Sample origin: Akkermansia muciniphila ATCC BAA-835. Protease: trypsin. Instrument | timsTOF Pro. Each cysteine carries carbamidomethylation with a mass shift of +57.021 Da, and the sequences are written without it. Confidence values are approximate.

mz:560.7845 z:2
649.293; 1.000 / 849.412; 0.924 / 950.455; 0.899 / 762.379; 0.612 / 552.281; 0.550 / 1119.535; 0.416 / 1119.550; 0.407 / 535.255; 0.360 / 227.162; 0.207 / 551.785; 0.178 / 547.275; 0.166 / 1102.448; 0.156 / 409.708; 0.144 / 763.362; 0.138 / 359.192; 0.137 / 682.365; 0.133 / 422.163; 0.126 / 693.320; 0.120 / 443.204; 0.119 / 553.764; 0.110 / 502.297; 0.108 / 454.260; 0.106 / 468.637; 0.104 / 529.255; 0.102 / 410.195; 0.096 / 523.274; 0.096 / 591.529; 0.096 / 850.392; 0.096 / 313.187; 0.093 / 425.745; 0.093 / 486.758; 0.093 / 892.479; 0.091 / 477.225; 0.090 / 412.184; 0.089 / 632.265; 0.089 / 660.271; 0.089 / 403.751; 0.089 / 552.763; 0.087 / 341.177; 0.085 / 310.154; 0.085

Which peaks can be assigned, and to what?
y5: 649.293
y7: 849.412
y8: 950.455
y6: 762.379
precursor-NH3(2+): 552.281
y4: 535.255
precursor-H2O(2+): 551.785
b4: 359.192
b7-NH3: 682.365
y3: 422.163
b5-H2O: 454.260
y9-H2O(2+): 523.274
y5-NH3: 632.265
b4-H2O: 341.177

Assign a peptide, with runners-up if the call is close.
GLTSLNLCDK (confident)